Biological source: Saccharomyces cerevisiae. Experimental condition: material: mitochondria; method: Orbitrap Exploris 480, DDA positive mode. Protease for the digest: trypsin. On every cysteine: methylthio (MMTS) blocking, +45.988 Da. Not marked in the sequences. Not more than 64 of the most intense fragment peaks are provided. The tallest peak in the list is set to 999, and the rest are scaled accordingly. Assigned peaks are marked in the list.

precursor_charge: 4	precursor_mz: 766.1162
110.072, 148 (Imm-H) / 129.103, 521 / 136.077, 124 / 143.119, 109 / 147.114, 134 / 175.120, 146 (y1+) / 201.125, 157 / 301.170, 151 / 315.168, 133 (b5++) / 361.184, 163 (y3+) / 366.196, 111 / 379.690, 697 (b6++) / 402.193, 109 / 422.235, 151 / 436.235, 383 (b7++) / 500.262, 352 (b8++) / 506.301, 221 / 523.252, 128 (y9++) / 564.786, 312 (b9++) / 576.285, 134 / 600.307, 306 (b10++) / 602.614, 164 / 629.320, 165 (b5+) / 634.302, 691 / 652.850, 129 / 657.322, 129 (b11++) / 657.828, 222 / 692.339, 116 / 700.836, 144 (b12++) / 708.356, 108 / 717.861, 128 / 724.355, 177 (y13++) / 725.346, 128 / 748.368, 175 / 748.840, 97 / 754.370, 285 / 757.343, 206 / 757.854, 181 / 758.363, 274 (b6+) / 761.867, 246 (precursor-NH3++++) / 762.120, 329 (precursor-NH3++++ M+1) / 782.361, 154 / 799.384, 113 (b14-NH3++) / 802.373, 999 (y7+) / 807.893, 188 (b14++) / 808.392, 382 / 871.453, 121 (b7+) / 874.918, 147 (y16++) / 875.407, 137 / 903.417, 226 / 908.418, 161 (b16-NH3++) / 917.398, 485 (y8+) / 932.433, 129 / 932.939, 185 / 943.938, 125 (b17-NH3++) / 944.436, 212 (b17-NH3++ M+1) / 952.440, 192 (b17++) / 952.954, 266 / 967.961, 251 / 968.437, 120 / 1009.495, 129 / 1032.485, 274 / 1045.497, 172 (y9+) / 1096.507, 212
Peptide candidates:
- HRTPHEIQEANSVDMSALKDPQTDADR, 99%
Precursor mass error: +1.2 ppm | Explained intensity: 50% | Bonds covered: 15 of 26 | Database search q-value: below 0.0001 | Protein's organism: Saccharomyces cerevisiae | Observed mass: 3060.436 Da